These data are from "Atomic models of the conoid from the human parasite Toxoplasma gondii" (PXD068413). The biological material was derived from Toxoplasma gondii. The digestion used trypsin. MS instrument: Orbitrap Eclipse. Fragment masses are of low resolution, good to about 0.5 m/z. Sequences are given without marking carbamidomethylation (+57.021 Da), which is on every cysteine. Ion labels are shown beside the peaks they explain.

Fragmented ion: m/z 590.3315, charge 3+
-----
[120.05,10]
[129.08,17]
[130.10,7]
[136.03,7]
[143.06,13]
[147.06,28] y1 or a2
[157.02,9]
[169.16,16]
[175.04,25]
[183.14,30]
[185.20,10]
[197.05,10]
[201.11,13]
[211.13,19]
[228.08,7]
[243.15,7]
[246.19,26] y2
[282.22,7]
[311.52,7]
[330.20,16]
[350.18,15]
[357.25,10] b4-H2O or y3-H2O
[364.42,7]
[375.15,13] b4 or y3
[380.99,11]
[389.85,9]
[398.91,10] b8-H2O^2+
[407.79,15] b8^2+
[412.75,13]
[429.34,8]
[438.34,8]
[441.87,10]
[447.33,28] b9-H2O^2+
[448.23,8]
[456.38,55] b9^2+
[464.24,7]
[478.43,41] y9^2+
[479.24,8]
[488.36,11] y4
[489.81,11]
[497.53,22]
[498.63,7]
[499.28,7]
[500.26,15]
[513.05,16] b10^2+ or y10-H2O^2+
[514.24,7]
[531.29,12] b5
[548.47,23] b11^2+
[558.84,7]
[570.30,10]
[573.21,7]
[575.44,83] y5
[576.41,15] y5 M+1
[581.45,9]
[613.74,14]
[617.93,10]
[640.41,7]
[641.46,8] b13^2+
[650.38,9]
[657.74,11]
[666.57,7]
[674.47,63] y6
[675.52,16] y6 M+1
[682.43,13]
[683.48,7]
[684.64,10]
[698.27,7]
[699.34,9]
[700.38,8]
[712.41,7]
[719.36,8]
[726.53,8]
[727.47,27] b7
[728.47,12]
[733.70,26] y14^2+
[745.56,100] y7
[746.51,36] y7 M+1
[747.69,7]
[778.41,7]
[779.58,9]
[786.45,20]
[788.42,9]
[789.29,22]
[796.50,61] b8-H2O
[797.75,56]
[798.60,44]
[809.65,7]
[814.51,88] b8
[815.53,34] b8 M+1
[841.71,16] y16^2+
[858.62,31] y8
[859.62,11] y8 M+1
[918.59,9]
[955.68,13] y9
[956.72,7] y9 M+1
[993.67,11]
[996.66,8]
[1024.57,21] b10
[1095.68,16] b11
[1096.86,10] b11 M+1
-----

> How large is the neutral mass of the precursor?
1767.973 Da = 3 × (m/z − 1.00728).

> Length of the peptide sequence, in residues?
17 residues in total.

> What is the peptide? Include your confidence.
SSEARPVSPLAVSLEVK (confidence 99%)

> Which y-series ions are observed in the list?
y2, y4, y5, y6, y7, y8, y9, y14 and y16.